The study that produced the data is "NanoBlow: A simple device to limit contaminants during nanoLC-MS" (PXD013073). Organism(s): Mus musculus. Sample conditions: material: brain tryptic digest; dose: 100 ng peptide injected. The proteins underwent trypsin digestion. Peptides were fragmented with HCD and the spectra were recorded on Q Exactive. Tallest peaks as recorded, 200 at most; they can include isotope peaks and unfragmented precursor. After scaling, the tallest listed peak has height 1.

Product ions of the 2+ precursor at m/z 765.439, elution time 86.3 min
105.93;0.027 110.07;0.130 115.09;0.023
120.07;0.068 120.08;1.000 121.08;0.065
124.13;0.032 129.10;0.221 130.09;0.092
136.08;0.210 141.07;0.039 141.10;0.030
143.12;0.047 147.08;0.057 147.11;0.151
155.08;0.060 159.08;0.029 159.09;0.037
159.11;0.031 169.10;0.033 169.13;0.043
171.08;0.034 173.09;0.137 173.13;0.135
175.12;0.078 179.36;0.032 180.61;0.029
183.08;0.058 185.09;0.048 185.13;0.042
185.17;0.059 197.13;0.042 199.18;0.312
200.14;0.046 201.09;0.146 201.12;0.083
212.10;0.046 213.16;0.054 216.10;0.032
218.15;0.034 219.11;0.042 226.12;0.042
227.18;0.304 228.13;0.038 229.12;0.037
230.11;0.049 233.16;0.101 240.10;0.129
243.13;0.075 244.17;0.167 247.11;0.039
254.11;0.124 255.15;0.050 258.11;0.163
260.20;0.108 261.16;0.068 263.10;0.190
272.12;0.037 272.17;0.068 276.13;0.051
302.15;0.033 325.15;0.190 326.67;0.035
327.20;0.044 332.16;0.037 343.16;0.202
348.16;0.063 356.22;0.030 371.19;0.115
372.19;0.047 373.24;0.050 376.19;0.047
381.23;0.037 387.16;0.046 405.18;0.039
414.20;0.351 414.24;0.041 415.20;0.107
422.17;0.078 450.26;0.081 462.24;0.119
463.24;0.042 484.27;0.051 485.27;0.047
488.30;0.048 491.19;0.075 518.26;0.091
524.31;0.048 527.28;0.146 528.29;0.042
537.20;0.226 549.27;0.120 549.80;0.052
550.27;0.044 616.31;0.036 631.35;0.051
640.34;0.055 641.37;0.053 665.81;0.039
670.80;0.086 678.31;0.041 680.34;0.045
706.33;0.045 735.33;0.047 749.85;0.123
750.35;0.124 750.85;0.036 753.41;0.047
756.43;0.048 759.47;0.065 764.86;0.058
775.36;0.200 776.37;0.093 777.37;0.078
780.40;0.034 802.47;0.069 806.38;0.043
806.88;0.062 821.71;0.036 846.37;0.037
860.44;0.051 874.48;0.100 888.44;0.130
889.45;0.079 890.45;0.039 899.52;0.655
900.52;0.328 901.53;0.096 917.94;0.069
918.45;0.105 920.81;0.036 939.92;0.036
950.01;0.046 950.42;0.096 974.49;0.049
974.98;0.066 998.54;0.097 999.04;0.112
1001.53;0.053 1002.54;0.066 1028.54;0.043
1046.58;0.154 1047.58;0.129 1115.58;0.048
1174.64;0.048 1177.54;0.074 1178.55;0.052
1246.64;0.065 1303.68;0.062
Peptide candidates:
  ILEQFPGGSIDLLK (0.99)
Molecular formula: C71H116N16O21 | Calculated mass: 1528.8501 Da | Bonds covered: 8 of 13 | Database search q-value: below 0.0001 | Protein match: Ethylmalonyl-CoA decarboxylase (Echdc1, Q9D9V3) | Precursor neutral mass: 1528.863 Da | Order not shown by the fragments: G7-I10, D11-L12
Fragment ions: {"120.08": "imm(F)", "121.08": "imm(F) isotope", "129.10": "y1-H2O+", "130.09": "y1-NH3+", "147.11": "y1+", "199.18": "a2+", "212.10": "int(PGG)", "227.18": "b2+", "260.20": "y2+", "356.22": "b3+", "371.19": "int(LEQ)", "387.16": "int(EQF-H2O)", "405.18": "int(EQF)", "450.26": "y9++", "484.27": "b4+", "488.30": "y4+", "518.26": "int(LEQF)", "631.35": "b5+", "756.43": "precursor-H2O++", "802.47": "y8+", "899.52": "y9+", "900.52": "y9+ isotope", "901.53": "y9+ 2nd isotope", "1046.58": "y10+", "1047.58": "y10+ isotope", "1174.64": "y11+", "1303.68": "y12+"}